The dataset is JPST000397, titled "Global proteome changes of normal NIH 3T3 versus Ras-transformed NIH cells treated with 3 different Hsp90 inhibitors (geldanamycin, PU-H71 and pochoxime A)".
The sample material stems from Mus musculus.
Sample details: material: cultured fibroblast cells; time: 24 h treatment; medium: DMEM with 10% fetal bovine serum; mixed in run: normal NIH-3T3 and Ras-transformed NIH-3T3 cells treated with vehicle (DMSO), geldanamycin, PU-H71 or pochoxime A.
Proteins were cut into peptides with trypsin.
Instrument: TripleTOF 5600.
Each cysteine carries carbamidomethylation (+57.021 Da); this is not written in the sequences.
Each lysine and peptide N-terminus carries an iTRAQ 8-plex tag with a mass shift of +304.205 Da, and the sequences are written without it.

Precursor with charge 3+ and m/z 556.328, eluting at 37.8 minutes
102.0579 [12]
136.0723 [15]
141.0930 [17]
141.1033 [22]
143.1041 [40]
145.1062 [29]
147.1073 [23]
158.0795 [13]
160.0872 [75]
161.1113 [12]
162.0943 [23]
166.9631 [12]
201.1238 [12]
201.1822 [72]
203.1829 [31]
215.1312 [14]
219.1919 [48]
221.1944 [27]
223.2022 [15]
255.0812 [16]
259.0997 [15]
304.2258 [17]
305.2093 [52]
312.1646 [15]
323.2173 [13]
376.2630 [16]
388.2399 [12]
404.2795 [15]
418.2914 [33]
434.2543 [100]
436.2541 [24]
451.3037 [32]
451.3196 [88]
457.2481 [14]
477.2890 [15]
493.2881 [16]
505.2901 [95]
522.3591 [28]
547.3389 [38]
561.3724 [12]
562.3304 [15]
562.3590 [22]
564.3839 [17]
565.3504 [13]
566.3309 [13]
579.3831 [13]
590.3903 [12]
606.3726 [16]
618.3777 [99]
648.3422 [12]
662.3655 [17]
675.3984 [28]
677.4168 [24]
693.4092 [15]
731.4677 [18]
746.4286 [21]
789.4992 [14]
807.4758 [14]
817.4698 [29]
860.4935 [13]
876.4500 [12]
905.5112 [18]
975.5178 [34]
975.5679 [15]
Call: EAILEDLQK, confident, 99%
Chemical formula: C60[13C]14H127N17[15N]2O23
Share of listed intensity explained: 35%
Bonds covered: 8 of 8
Source protein: Long-chain-fatty-acid--CoA ligase 5 (Acsl5, Q8JZR0)
Peak labels:
102.0579 [12] <none>
136.0723 [15] <none>
141.0930 [17] <none>
141.1033 [22] <none>
143.1041 [40] <none>
145.1062 [29] <none>
147.1073 [23] <none>
158.0795 [13] <none>
160.0872 [75] <none>
161.1113 [12] <none>
162.0943 [23] <none>
166.9631 [12] <none>
201.1238 [12] <none>
201.1822 [72] <none>
203.1829 [31] <none>
215.1312 [14] <none>
219.1919 [48] <none>
221.1944 [27] <none>
223.2022 [15] <none>
255.0812 [16] <none>
259.0997 [15] <none>
304.2258 [17] <none>
305.2093 [52] <intact tag>
312.1646 [15] <none>
323.2173 [13] <none>
376.2630 [16] <none>
388.2399 [12] <y7+++>
404.2795 [15] <none>
418.2914 [33] <none>
434.2543 [100] <b1>
436.2541 [24] <none>
451.3037 [32] <none>
451.3196 [88] <y1>
457.2481 [14] <none>
477.2890 [15] <a2>
493.2881 [16] <none>
505.2901 [95] <b2>
522.3591 [28] <none>
547.3389 [38] <none>
561.3724 [12] <none>
562.3304 [15] <none>
562.3590 [22] <y2-NH3>
564.3839 [17] <none>
565.3504 [13] <none>
566.3309 [13] <none>
579.3831 [13] <y2>
590.3903 [12] <a3>
606.3726 [16] <none>
618.3777 [99] <b3>
648.3422 [12] <none>
662.3655 [17] <none>
675.3984 [28] <none>
677.4168 [24] <none>
693.4092 [15] <none>
731.4677 [18] <b4>
746.4286 [21] <none>
789.4992 [14] <none>
807.4758 [14] <y4>
817.4698 [29] <none>
860.4935 [13] <b5>
876.4500 [12] <none>
905.5112 [18] <none>
975.5178 [34] <b6>
975.5679 [15] <none>